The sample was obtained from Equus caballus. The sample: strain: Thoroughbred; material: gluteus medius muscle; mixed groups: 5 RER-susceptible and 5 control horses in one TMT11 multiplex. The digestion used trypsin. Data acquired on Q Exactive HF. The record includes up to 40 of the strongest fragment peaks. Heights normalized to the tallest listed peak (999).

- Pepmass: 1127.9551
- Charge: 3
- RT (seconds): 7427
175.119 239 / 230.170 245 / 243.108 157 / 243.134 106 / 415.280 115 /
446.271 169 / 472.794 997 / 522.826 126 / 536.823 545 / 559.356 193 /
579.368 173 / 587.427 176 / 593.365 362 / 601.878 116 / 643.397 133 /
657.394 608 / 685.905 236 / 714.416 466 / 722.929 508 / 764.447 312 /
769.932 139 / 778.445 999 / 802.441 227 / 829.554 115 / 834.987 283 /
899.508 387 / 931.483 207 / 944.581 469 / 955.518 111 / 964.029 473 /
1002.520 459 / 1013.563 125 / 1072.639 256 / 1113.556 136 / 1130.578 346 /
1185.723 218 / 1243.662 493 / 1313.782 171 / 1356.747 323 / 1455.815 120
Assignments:
y1 +R 175.119
y4 +SLA 446.271
y5 +L 559.356
y7 +NE 802.441
y8 +E 931.483
y9 +A 1002.520
y10 +Q 1130.578
y11 +L 1243.662
y12 +I 1356.747
y13 +V 1455.815
b1 +(+229.16)-K(+229.16) 587.427
b3 +LE 829.554
b3^2 415.280
b4 +D 944.581
b4^2 472.794
b5 +Q 1072.639
b5^2 536.823
b6 +L 1185.723
b6^2 593.365
b7 +Q 1313.782
b7^2 657.394
b8^2 +G 685.905
b9^2 +G 714.416
b10^2 +Q 778.445
b11^2 +I 834.987
b12^2 +E 899.508
b13^2 +E 964.029
b14^2 +V 1013.563
y10-NH3 1113.556
b10-NH3^2 769.932
b13-NH3^2 955.518
int QGG 243.108
int LE 243.134
tag ion 230.170
First choice: (+229.16)-K(+229.16)LEDQLQGGQIEEVILQAENELSLAR, firm
Modifications: a TMT 6/10/11-plex tag on the N-terminus and a TMT 6/10/11-plex tag on K1 | Chemical formula: C141[13C]8H251N37[15N]2O49 | Intensity explained: 89% | Bonds covered: 21 of 25 | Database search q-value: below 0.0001 | Protein's organism: Equus caballus | Observed mass: 3380.843 Da